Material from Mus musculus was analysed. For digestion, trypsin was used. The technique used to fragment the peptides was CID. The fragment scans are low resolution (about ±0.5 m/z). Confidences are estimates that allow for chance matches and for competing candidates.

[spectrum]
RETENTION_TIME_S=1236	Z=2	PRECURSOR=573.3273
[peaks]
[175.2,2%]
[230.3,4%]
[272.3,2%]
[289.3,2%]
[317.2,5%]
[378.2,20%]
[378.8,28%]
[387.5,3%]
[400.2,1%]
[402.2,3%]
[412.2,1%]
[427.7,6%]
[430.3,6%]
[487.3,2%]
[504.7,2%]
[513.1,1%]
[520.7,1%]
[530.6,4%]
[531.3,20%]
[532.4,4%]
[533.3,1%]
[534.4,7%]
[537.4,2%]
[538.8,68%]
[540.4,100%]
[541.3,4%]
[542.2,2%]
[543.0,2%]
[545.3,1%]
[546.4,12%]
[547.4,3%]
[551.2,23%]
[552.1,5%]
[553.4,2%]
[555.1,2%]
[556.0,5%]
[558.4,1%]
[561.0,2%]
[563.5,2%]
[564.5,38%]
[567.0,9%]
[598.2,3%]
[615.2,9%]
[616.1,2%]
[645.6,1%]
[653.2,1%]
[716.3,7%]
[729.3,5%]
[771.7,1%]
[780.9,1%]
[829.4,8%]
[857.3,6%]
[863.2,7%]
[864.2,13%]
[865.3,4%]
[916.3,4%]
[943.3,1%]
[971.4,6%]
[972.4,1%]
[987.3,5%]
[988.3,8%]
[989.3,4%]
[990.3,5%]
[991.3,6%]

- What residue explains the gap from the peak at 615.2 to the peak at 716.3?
  The spacing of 101.1 matches threonine (T), whose residue mass is 101.0.

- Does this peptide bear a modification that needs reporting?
  Yes, it has a TMT 6/10/11-plex tag on the N-terminus.

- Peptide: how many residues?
  Its length is 8 residues.

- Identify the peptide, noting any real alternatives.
  (+229.16)-SLTPTQNR [0.99]

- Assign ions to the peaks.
  615.2: y(5); 716.3: y(6) +T; 829.4: y(7) +L; 317.2: b(1) +(+229.16)-S; 430.3: b(2) +L; 531.3: b(3) +T; 729.3: b(5) +PT; 857.3: b(6) +Q; 971.4: b(7) +N; 598.2: y(5)-17; 402.2: a(2); 564.5: parent-18^2+; 532.4: b(3) 13C; 616.1: y(5) 13C; 972.4: b(7) 13C